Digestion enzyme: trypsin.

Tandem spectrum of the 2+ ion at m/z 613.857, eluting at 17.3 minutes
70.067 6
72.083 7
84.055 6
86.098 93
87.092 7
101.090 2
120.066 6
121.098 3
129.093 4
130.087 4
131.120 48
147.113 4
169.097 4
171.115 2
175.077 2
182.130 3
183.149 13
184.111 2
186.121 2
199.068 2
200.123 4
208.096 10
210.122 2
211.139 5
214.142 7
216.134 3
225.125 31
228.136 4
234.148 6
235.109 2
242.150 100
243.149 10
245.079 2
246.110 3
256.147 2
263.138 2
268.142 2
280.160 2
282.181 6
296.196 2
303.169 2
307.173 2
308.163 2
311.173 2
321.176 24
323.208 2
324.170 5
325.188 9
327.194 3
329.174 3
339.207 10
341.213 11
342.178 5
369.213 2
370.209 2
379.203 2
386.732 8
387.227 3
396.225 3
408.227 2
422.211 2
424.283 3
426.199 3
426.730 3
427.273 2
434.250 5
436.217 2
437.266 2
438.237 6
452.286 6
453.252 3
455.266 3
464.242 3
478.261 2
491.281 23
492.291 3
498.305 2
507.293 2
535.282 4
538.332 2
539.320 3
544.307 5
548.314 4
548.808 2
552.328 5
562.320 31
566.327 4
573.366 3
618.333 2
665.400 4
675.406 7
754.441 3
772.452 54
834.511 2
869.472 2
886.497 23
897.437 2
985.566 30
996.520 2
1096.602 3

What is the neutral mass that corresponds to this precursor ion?
Result 1225.699 Da; calc: (m/z − 1.00728) × 2.

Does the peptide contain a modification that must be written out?
No modification to report.

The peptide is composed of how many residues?
Residues: 12.

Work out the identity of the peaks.
147.113 y1 +K, 234.148 y2 +S, 321.176 y3 +S, 491.281 y5 +GI, 562.320 y6 +A, 675.406 y7 +I, 772.452 y8 +P, 386.732 y8++, 886.497 y9 +N, 985.566 y10 +V, 242.150 b2 +LQ, 341.213 b3 +V, 455.266 b4 +N, 665.400 b6 +PI, 130.087 y1-NH3, 216.134 y2-H2O, 303.169 y3-H2O, 544.307 y6-H2O, 754.441 y8-H2O, 869.472 y9-NH3, 1096.602 y11-NH3, 548.314 y11-H2O++, 548.808 y11-NH3++, 225.125 b2-NH3, 323.208 b3-H2O, 438.237 b4-NH3, 535.282 b5-NH3, 427.273 a4, 171.115 GI internal, 228.136 QV internal, 282.181 PIA internal, 311.173 VNP internal, 325.188 NPI internal, 339.207 PIAG internal, 342.178 QVN internal, 396.225 NPIA internal, 452.286 PIAGI internal, 539.320 PIAGIS internal, 70.067 imm(P), 72.083 imm(V), 86.098 imm(L/I), 387.227 y8++ 13C, 492.291 y5 13C

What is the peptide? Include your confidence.
- LQVNPIAGISSK (confidence 0.99)

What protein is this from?
Cytochrome c oxidase subunit 4 (412396, A0A7M7LQ69), residues 156 to 167.

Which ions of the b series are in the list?
b2, b3, b4 and b6.

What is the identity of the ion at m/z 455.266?
m/z 455.266 is labelled b4, which refers to the first 4 residues (LQVN), charge 1+.